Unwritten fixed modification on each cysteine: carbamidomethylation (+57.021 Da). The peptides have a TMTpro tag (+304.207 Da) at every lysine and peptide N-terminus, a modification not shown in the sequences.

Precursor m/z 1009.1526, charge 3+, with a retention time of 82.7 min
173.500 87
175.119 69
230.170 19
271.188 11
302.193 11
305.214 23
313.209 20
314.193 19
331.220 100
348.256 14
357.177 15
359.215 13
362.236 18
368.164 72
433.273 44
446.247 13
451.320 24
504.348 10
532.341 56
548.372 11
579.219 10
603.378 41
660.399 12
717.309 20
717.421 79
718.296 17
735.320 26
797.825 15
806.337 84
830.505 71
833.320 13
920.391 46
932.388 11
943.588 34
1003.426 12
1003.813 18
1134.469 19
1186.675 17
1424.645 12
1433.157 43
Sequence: GAVAGGLIQDLDNCSVMAVDCEDRR [firm]
Modified residues: only the fixed ones
Formula: C116[13C]7H206N36[15N]2O44S3
Monoisotopic mass: 3024.4388 Da
Intensity explained: 78%
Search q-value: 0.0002
From protein: DCC-interacting protein 13-beta (Appl2, B4F779)
Location: 315-339
Organism: Rattus norvegicus
Residues the ladder does not order: Q9-D10, L11-D12, N13-D20, C21-E22
Assigned peaks: y1 = 175.119 | y2 = 331.220 | y3 = 446.247 | y5 = 735.320 | y5²⁺ = 368.164 | y13²⁺ = 806.337 | y15²⁺ = 920.391 | b1 = 362.236 | b2 = 433.273 | b3 = 532.341 | b4 = 603.378 | b5 = 660.399 | b6 = 717.421 | b7 = 830.505 | b8 = 943.588 | b10 = 1186.675 | y2-H2O = 313.209 | y2-NH3 = 314.193 | y5-H2O = 717.309 | y5-NH3 = 718.296 | y6-NH3 = 833.320 | y7-NH3 = 932.388 | y8-NH3 = 1003.426 | y9-NH3 = 1134.469 | y13-NH3²⁺ = 797.825 | a3 = 504.348 | int. IQD = 357.177 | whole tag = 305.214

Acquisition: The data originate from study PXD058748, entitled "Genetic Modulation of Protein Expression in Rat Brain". Species of origin: Rattus norvegicus. Experimental condition: material: whole brain. Protease for the digest: trypsin. Tandem mass spectra were obtained on Orbitrap Fusion by means of HCD fragmentation.